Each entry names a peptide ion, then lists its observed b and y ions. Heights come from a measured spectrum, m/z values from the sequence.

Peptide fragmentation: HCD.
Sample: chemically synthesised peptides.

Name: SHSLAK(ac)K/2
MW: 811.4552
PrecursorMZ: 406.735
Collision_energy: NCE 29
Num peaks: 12
147.1128 38 y1
225.0982 100 b2
312.1302 13 b3
317.2183 33 y2
363.2189 34 y6++
388.2554 21 y3
425.2143 3 b4
496.2514 9 b5
501.3395 15 y4
588.3715 82 y5
666.3569 3 b6
725.4304 2 y6

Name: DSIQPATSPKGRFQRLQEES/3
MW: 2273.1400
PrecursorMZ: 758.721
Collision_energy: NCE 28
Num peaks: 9
203.0663 3 b2
316.1503 6 b3
444.2089 3 b4
737.8917 2 y12++
781.4077 2 y13++
831.9315 3 y14++
867.4501 5 y15++
915.9765 100 y16++
980.0058 12 y17++

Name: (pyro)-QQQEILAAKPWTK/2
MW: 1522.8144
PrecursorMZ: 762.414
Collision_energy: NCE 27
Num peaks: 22
147.1128 7 y1
240.0979 11 b2
248.1605 13 y2
368.1565 38 b3
434.2398 3 y3
457.7766 3 y8++
497.1991 100 b4
514.3186 7 y9++
531.2925 66 y4
578.8398 4 y10++
610.2831 60 b5
642.8691 10 y11++
659.3875 28 y5
723.3672 30 b6
730.4246 33 y6
794.4043 21 b7
801.4617 67 y7
865.4414 6 b8
914.5458 79 y8
1027.6299 22 y9
1156.6725 11 y10
1276.6685 2 b11

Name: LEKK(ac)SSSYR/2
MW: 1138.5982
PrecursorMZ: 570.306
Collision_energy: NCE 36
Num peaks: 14
175.1190 12 y1
243.1339 10 b2
338.1823 3 y2
371.2289 2 b3
385.1956 3 y6++
425.2143 5 y3
449.2431 62 y7++
512.2463 20 y4
513.7643 14 y8++
541.3344 13 b4
599.2784 100 y5
769.3839 100 y6
897.4789 56 y7
1026.5215 12 y8

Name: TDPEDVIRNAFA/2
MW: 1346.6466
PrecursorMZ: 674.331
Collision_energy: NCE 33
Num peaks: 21
217.0819 31 b2
237.1234 34 y2
308.1605 1 y3
314.1347 4 b3
443.1772 3 b4
520.7540 3 b9++
556.2725 5 b10++
558.2042 2 b5
566.2933 90 y10++
578.3045 38 y5
657.2726 7 b6
691.3886 54 y6
770.3567 2 b7
790.4570 36 y7
905.4839 100 y8
926.4578 5 b8
1034.5265 57 y9
1040.5007 5 b9
1111.5378 15 b10
1131.5793 64 y10
1246.6062 2 y11

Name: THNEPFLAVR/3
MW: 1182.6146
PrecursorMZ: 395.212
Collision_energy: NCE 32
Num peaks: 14
175.1190 46 y1
229.6579 1 y4++
239.1139 36 b2
241.6033 2 b4++
274.1874 22 y2
290.1297 10 b5++
345.2245 100 y3
353.1568 21 b3
458.3085 93 y4
482.1994 52 b4
579.2521 13 b5
605.3770 17 y5
702.4297 2 y6
726.3206 14 b6

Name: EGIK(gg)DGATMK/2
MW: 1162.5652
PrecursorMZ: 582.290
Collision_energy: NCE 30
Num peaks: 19
147.1128 29 y1
187.0713 14 b2
278.1533 20 y2
300.1554 3 b3
379.2010 21 y3
432.7158 38 y7++
450.2381 5 y4
489.2579 31 y8++
507.2596 54 y5
517.7686 17 y9++
542.2933 4 b4
622.2865 100 y6
657.3203 1 b5
785.3788 2 b7
864.4244 54 y7
886.4265 4 b8
977.5084 6 y8
1017.4670 2 b9
1034.5299 3 y9

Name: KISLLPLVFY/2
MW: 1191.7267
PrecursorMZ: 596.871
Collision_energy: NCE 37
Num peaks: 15
182.0812 78 y1
242.1863 5 b2
278.1969 2 b5++
326.7232 12 b6++
329.1496 100 y2
329.2183 4 b3
383.2653 3 b7++
428.2180 1 y3
442.3024 14 b4
555.3865 82 b5
638.3548 2 y5
652.4392 16 b6
765.5233 83 b7
864.5917 59 b8
1011.6601 4 b9

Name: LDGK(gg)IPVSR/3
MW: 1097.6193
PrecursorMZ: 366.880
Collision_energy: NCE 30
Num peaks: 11
175.1190 9 y1
229.1183 9 b2
229.6397 22 y4++
262.1510 15 y2
264.6425 2 b4++
286.1397 2 b3
361.2194 21 y3
458.2722 100 y4
528.2776 12 b4
571.3562 8 y5
641.3617 2 b5

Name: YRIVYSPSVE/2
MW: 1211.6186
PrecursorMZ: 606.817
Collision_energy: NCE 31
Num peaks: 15
148.0604 81 y1
247.1288 54 y2
320.1717 6 b2
334.1609 3 y3
391.7134 9 b6++
431.2137 48 y4
433.2558 4 b3
440.2398 7 b7++
483.7558 8 b8++
518.2457 12 y5
532.3242 19 b4
695.3875 48 b5
782.4196 98 b6
966.5043 100 b8
1065.5728 36 b9

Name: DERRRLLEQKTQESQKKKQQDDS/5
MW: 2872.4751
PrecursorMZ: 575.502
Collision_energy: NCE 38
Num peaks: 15
106.0499 100 y1
221.0768 27 y2
356.8685 19 b8+++
357.1937 17 b5++
399.5547 11 b9+++
442.2530 100 b10+++
475.9355 22 b11+++
534.7991 46 b8++
561.6359 19 b13+++
590.6466 29 b14+++
598.8284 73 b9++
633.3328 25 b15+++
662.8759 60 b10++
713.3997 13 b11++
720.3159 15 y6

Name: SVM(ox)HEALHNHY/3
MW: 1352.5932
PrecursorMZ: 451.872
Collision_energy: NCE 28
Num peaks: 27
182.0812 16 y1
187.1077 24 b2
285.6246 14 y4++
300.6259 2 b5++
319.1401 12 y2
334.1431 4 b3
336.1445 2 b6++
342.1666 3 y5++
377.6852 4 y6++
433.1830 15 y3
442.2065 6 y7++
461.2160 3 b8++
471.2020 4 b4
510.7359 41 y8++
518.2375 5 b9++
570.2419 21 y4
584.2537 100 y9++
586.7669 13 b10++
600.2446 6 b5
633.7878 7 y10++
671.2817 15 b6
683.3260 7 y5
754.3631 10 y6
784.3658 6 b7
883.4057 12 y7
1020.4646 2 y8
1035.4677 4 b9

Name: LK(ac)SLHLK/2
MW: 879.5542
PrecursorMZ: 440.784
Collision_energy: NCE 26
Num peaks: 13
147.1128 12 y1
260.1969 12 y2
284.1969 29 b2
311.1896 6 b5++
367.7316 2 b6++
371.2289 5 b3
384.2423 24 y6++
397.2558 11 y3
510.3398 6 y4
597.3719 100 y5
621.3719 15 b5
734.4559 9 b6
767.4774 43 y6

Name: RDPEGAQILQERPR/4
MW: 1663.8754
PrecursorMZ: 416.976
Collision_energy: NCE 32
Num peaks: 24
175.1190 12 y1
214.6400 7 y3++
249.6190 9 b4++
272.1353 63 b2
272.1717 19 y2
278.1297 5 b5++
279.1613 3 y4++
313.6483 2 b6++
343.1906 17 y5++
369.1881 54 b3
399.7327 82 y6++
428.2728 10 y3
456.2747 100 y7++
498.2307 27 b4
520.3040 83 y8++
555.2521 96 b5
555.8226 16 y9++
557.3154 4 y4
584.3333 44 y10++
626.2892 21 b6
648.8546 2 y11++
685.3740 7 y5
754.3478 8 b7
798.4581 7 y6